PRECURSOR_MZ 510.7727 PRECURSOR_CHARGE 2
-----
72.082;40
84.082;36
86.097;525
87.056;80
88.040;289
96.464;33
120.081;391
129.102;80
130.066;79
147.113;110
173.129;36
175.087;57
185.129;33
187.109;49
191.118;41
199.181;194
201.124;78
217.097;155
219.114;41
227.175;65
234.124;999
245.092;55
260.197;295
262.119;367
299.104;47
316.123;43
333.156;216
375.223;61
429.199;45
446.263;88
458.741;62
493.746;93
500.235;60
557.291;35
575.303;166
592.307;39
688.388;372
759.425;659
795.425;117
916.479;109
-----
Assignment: NFALEADLK, 99%
Mods: none
Chemical formula: C46H73N11O15
Monoisotopic mass: 1019.5288 Da
Intensity explained: 79%
Bond coverage: 7 of 8
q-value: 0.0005
Taxon: Pristionchus pacificus
Observed mass: 1019.531 Da
Order not fixed by the main ion series: N1-F2
Marked peaks: [(84.082, "K-NH3 immonium"), (86.097, "L/I immonium"), (87.056, "a1"), (88.040, "D immonium"), (120.081, "F immonium"), (129.102, "y1-H2O"), (147.113, "y1"), (185.129, "internal-AL"), (191.118, "internal-FA-CO"), (219.114, "internal-FA"), (234.124, "a2"), (245.092, "b2-NH3"), (260.197, "y2"), (262.119, "b2"), (333.156, "b3"), (375.223, "y3"), (429.199, "internal-LEAD"), (446.263, "y4"), (557.291, "y5-H2O"), (575.303, "y5"), (688.388, "y6"), (759.425, "y7")]

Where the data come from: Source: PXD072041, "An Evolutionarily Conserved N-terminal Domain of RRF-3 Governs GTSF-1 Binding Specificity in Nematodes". Organisms in this study: Caenorhabditis briggsae and Pristionchus pacificus. Recorded for this sample: material: whole animals (gravid adults); genotype: wild type; treatment: IgG control (rabbit IgG); time: adult; extract: immunoprecipitation. The digest was prepared with trypsin. Recorded with HCD fragmentation (instrument: Q Exactive Plus).